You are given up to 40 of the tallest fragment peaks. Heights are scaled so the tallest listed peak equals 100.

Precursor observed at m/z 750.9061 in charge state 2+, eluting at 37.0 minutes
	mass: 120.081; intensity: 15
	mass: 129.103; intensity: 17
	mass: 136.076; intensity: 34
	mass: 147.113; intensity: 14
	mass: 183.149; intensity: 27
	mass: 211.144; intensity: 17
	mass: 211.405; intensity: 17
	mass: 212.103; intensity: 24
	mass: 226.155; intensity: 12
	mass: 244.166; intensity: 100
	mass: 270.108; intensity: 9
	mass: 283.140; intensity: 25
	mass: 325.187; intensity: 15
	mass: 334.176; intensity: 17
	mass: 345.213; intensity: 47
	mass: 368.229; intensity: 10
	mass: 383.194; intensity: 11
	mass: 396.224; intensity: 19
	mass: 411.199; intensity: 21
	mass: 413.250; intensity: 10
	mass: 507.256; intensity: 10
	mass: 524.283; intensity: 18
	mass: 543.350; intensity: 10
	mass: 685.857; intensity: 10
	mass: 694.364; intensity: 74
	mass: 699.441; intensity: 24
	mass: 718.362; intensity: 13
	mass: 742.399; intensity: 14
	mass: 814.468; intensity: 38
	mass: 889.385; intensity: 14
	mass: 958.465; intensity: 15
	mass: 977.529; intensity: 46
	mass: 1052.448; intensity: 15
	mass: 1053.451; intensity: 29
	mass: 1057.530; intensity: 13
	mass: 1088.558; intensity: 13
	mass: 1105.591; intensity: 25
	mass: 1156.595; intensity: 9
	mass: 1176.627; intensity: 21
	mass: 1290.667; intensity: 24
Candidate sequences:
  LPNAQYN(+0.98)GVVVTPK [0.99]
Modifications: deamidation on N7 | Calculated monoisotopic mass: 1499.7984 Da | Error: -0.5 ppm | Intensity explained: 83% | Backbone bonds with an ion: 12 of 13 | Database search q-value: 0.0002 | Taxon: Synechocystis sp. | Neutral mass: 1499.798 Da | Stretches of unproven order: G8-V9
Fragment matches:
- y1, 147.113
- y2, 244.166
- y3, 345.213
- y5, 543.350
- y7, 699.441
- y8, 814.468
- y9, 977.529
- y10, 1105.591
- y11, 1176.627
- y12, 1290.667
- y13²⁺, 694.364
- b2, 211.144
- b3, 325.187
- b4, 396.224
- b5, 524.283
- b9, 958.465
- b10, 1057.530
- b11, 1156.595
- y1-H2O, 129.103
- y2-H2O, 226.155
- y10-NH3, 1088.558
- y13-NH3²⁺, 685.857
- b5-NH3, 507.256
- a2, 183.149
- a4, 368.229
- p-NH3²⁺, 742.399
- internal PN, 212.103
- internal PNA, 283.140
- internal PNAQ, 411.199
- Y immonium, 136.076

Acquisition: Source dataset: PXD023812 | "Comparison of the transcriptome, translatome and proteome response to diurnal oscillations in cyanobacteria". This one is from Synechocystis sp. PCC 6803 substr. GT-I. Recorded for this sample: strain: PCC 6803 substrain GT-I; material: cells; medium: BG-11; setting: turbidostat photobioreactor, artificial day-night light regime, 7% CO2. Proteolysis: trypsin. The measurements used Q Exactive HF as the mass spectrometer and HCD for fragmentation.